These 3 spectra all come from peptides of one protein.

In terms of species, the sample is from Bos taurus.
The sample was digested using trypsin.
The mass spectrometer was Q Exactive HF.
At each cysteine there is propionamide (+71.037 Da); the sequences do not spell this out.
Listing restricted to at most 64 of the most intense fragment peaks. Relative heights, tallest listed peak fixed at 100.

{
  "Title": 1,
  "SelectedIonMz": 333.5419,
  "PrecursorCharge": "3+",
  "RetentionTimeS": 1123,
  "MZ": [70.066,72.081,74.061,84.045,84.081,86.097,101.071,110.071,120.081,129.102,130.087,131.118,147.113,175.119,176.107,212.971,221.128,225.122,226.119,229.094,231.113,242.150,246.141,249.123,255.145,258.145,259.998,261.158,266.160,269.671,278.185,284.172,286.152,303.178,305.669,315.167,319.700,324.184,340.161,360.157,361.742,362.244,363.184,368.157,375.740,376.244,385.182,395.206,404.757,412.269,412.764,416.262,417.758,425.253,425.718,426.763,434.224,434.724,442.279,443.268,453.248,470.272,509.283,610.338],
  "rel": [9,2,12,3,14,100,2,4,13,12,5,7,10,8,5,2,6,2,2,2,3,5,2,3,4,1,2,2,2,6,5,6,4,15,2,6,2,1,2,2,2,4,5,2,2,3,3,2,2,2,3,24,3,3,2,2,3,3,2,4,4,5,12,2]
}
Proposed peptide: IKNNILQR
Est. probability: 0.99
Also possible: none
Assigned peaks: Imm-L/I 86.097 | y3 416.262 | y2 303.178 | Imm-K-17 84.081 | y1 175.119 | b4 470.272 | internal LQ 242.150 | y7(2+) 443.268 | b4-17 453.248 | y2-17 286.152 | Imm-Q-17 84.045 | Imm-Q 101.071 | a4 442.279 | internal NN 229.094

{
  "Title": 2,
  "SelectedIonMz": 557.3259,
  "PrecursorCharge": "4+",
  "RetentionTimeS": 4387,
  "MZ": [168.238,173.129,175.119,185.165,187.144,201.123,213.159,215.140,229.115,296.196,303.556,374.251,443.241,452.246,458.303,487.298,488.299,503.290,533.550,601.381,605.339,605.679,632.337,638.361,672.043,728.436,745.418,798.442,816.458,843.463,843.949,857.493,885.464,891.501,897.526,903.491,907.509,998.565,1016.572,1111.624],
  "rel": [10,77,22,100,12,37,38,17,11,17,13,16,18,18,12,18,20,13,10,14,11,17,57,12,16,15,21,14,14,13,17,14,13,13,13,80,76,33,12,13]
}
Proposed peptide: VLTVTAIRENLISALEEARK
Est. probability: 0.99
Also possible: none
Assigned peaks: a2 185.165 | y8 903.491 | internal TV-28 173.129 | y16(2+) 907.509 | y5 632.337 | b2 213.159 | internal TV 201.123 | y9-18 998.565 | y6 745.418 | y8-18(2+) 443.241 | y8(2+) 452.246 | internal LT 215.140 | b3-18 296.196 | y16(3+) iso1 605.679 | y18(3+) 672.043 | y3 374.251 | y7-18 798.442 | y7 816.458 | y8-18 885.464 | y4 503.290 | y17(3+) 638.361 | y9 1016.572 | internal LT-28 187.144 | y16(3+) 605.339

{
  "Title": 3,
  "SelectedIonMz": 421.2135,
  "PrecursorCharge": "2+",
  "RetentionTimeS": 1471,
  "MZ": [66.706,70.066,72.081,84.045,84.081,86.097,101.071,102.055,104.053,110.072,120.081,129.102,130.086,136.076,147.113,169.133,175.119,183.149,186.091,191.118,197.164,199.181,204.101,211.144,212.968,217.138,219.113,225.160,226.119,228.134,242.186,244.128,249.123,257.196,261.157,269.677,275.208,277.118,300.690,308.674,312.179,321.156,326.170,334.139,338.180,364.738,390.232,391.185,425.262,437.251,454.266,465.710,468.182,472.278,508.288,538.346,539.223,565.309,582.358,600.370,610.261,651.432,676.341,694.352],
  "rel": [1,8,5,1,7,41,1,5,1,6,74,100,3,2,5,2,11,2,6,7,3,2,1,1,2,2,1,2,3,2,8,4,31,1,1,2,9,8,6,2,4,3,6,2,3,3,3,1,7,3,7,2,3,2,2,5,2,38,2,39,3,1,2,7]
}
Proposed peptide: FEGAVYR
Est. probability: 0.99
Also possible: none
Assigned peaks: Imm-F 120.081 | y5 565.309 | a2 249.123 | y1 175.119 | b2 277.118 | y6 694.352 | Imm-E 102.055 | Imm-V 72.081 | y2 338.180 | y2-17 321.156 | y3 437.251 | y4 508.288 | y6-18 676.341 | internal GAV 228.134 | b3 334.139 | Imm-Y 136.076 | Imm-E-18 84.045

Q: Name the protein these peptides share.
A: Trifunctional purine biosynthetic protein adenosine-3 (GART, Q59A32).

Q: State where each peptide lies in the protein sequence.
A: IKNNILQR (250-257), VLTVTAIRENLISALEEARK (386-405), FEGAVYR (412-418).

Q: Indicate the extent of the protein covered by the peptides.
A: 3% (35 of 1010 residues).